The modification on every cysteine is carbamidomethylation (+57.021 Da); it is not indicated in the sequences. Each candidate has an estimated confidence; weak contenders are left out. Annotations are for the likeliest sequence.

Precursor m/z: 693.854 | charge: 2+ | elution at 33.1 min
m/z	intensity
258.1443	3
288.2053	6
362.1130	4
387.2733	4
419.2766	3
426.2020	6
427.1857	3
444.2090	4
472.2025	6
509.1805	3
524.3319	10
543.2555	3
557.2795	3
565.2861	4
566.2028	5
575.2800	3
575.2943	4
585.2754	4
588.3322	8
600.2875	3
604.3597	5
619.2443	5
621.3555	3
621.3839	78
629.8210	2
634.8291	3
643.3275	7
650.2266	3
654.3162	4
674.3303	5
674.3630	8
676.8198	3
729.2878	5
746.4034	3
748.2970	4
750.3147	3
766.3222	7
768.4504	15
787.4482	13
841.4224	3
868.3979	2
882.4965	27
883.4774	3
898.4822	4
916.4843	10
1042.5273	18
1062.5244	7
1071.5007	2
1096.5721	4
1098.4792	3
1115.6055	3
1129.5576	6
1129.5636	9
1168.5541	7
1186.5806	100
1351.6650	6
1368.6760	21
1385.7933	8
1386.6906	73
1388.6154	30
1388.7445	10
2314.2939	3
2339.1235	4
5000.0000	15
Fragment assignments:
- 288.2053: y2
- 387.2733: y3
- 524.3319: y4
- 621.3839: y5
- 768.4504: y6
- 882.4965: y7
- 1042.5273: y8
- 1129.5576: y9
- 565.2861: y9^2
- 1186.5806: y10
- 643.3275: y11^2
- 258.1443: b3
- 619.2443: b6
- 766.3222: b7
- 604.3597: y5-NH3
- 585.2754: y10-NH3^2
- 1386.6906: precursor
- 362.1130: internal-SCN
- 509.1805: internal-SCNF
Sequence: TVGSCNFPHVIR
Estimated probability: 0.99
Competing matches: none close
Mods: only the fixed ones | Elemental formula: C60H95N19O17S | Monoisotopic mass: 1385.6874 Da | Cleavages seen: 10 of 11 | Neutral mass: 1385.693 Da | Residues the ladder does not order: I11-R12

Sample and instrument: Organism: Adineta vaga. Sample details: material: whole animal soluble protein extract. Digestion was done with trypsin. Measured on timsTOF Pro.